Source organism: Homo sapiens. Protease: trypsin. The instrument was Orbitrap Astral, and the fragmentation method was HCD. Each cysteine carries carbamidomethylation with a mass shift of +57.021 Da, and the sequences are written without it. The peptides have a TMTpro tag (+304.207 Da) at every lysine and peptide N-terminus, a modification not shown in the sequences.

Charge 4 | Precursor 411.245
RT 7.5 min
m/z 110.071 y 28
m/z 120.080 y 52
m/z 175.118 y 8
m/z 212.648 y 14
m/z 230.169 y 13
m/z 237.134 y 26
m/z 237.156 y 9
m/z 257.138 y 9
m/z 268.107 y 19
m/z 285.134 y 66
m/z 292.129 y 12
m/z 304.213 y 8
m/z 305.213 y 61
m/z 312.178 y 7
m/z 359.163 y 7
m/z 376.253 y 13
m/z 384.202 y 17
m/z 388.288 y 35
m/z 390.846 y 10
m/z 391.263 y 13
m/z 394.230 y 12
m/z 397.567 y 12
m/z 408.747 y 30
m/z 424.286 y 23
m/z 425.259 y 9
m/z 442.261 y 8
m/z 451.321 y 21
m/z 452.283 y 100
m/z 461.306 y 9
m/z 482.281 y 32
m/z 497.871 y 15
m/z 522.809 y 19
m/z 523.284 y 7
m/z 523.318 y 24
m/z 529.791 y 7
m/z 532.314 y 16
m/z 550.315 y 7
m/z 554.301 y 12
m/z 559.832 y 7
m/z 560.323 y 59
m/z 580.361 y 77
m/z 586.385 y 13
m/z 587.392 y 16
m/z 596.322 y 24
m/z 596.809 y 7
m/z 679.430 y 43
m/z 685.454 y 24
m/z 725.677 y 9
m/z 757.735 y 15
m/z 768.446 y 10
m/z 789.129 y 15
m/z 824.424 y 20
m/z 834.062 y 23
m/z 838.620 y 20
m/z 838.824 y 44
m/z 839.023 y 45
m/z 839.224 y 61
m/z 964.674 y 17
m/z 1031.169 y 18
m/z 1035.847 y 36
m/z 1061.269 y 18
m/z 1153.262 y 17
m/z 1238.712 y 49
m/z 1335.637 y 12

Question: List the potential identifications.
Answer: FAGVFHVEK (0.99)

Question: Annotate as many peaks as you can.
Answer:
451.32: y1
580.36: y2
679.43: y3
408.75: y4 2+
560.32: y7 2+
397.57: y8 3+
452.28: b1
523.32: b2
596.32: b8 2+
522.81: b7-H2O 2+
424.29: a1
384.20: int(VFH)
110.07: imm(H)
120.08: imm(F)
305.21: tag ion

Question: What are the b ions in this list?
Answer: b1, b2 and b8.

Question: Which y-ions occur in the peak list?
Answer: y1, y2, y3, y4, y7 and y8.